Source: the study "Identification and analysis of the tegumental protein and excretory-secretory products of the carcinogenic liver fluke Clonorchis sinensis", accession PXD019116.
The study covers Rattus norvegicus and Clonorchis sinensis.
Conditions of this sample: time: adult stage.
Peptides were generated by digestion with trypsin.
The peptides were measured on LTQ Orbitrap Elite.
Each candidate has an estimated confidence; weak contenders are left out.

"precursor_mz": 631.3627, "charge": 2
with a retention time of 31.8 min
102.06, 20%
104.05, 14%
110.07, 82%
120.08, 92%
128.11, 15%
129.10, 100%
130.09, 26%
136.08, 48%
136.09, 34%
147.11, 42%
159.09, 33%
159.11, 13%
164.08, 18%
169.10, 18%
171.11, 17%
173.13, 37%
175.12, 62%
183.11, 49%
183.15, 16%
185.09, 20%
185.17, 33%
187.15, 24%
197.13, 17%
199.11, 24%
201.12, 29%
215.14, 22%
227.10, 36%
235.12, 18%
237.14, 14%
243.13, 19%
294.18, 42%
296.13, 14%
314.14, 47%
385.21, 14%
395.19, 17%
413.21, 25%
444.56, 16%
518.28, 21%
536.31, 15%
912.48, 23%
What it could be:
1. VTLPESVLEFK (probable)
Molecular formula: C59H96N12O18; Monoisotopic mass: 1260.6966 Da; Intensity explained: 42%; Bond coverage: 4 of 10; Source protein: Radixin (CLF_113081, G7YXL1); Position in protein: 45-55; Protein's organism: Clonorchis sinensis; Neutral mass: 1260.711 Da
Annotated peaks:
| m/z | ion |
|---|---|
| 147.11 | y1 |
| 294.18 | y2 |
| 536.31 | y4 |
| 201.12 | b2 |
| 129.10 | y1-H2O |
| 130.09 | y1-NH3 |
| 183.11 | b2-H2O |
| 173.13 | a2 |
| 296.13 | PES-H2O internal |
| 314.14 | PES internal |
| 102.06 | imm E |
| 120.08 | imm F |